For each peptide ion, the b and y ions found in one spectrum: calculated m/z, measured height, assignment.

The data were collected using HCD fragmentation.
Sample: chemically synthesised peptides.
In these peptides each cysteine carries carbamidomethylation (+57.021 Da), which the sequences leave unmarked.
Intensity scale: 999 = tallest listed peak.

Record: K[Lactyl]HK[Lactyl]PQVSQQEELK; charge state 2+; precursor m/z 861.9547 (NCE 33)
147.113 86 <y1>
260.197 52 <y2>
338.182 734 <b2>
538.298 563 <b3>
667.839 42 <b10(2+)>
763.410 65 <b5>
861.431 999 <y7>
960.500 63 <y8>
1088.558 45 <y9>
1185.611 710 <y10>
1385.727 245 <y11>
1463.713 52 <b11>

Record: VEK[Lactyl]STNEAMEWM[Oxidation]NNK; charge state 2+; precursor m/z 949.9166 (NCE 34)
147.113 519 <y1>
375.199 785 <y3>
429.234 999 <b3>
708.313 858 <y5>
1470.599 609 <y12>

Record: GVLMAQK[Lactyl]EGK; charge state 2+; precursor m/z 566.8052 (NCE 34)
147.113 41 <y1>
157.097 999 <b2>
204.134 113 <y2>
270.181 611 <b3>
863.429 586 <y7>
976.513 218 <y8>

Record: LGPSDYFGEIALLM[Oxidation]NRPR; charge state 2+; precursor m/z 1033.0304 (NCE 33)
171.113 106 <b2>
175.119 572 <y1>
268.166 128 <b3>
272.172 999 <y2>
428.273 118 <y3>
470.225 285 <b5>
542.316 219 <y4>
550.324 63 <y9(2+)>
633.288 159 <b6>
780.356 96 <b7>
798.422 965 <y13(2+)>
947.978 178 <y16(2+)>
966.420 139 <b9>
976.488 175 <y17(2+)>
986.556 121 <y8>
1079.504 191 <b10>
1099.641 225 <y9>
1150.542 181 <b11>
1263.626 160 <b12>
1285.704 131 <y11>
1432.773 134 <y12>

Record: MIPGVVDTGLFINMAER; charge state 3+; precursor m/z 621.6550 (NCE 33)
175.119 218 <y1>
245.132 177 <b2>
304.162 72 <y2>
367.187 25 <y6(2+)>
375.199 238 <y3>
498.274 10 <b5>
506.239 248 <y4>
597.343 14 <b6>
620.282 999 <y5>
733.366 634 <y6>
809.917 40 <y15(2+)>
866.459 12 <y16(2+)>
870.439 80 <b9>
880.435 537 <y7>
983.523 39 <b10>
993.519 83 <y8>
1050.540 168 <y9>
1130.591 10 <b11>
1151.588 143 <y10>
1266.615 192 <y11>
1365.683 121 <y12>
1464.752 18 <y13>
1521.773 27 <y14>

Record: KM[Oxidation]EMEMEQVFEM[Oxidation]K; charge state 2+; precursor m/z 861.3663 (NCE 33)
147.113 951 <y1>
276.138 444 <b2>
294.148 999 <y2>
405.180 617 <b3>
423.191 325 <y3>
463.177 214 <b7(2+)>
570.259 651 <y4>
576.740 209 <b9(2+)>
796.304 279 <b6>
925.346 334 <b7>
1053.405 447 <b8>
1057.469 257 <y8>
1152.473 438 <b9>
1299.542 215 <b10>